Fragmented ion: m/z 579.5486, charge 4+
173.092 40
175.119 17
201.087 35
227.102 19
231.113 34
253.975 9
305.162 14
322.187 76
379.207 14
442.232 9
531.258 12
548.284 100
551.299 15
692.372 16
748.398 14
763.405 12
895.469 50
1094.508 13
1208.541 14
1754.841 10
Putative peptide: AELQHIATDDNLVFTVPEFR (very high, 99%)
Calculated monoisotopic mass: 2314.1594 Da | Share of listed intensity explained: 87% | Bond coverage: 11 of 19 | From protein: Collagen alpha-3(VI) chain (COL6A3, P12111) | Stretches of unproven order: A1-E2, L3-Q4, H5-I6, T8-D10, L12-V13, T15-V16, P17-E18
Marked peaks:
y1 175.12
y2 322.19
y4 548.28
y6 748.40
y7 895.47
b2 201.09
b4 442.23
b6 692.37
b7 763.41
b10 1094.51
b11 1208.54
y2-17 305.16
y4-17 531.26
a2 173.09
int. PE 227.10
int. LQH 379.21

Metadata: Source organism: Homo sapiens. The study compares decellularized lung scaffolds from healthy donors and idiopathic pulmonary fibrosis (IPF) patients for biomechanics and matrisome composition. Healthy primary lung fibroblasts were repopulated onto both scaffold types in heavy SILAC medium and followed for up to 9 days, so newly made (heavy) proteins could be told apart from preexisting scaffold (light) proteins. Experimental condition: clinical group: healthy. The proteins had been digested by trypsin. Fragment spectra were generated by HCD and measured on Q Exactive.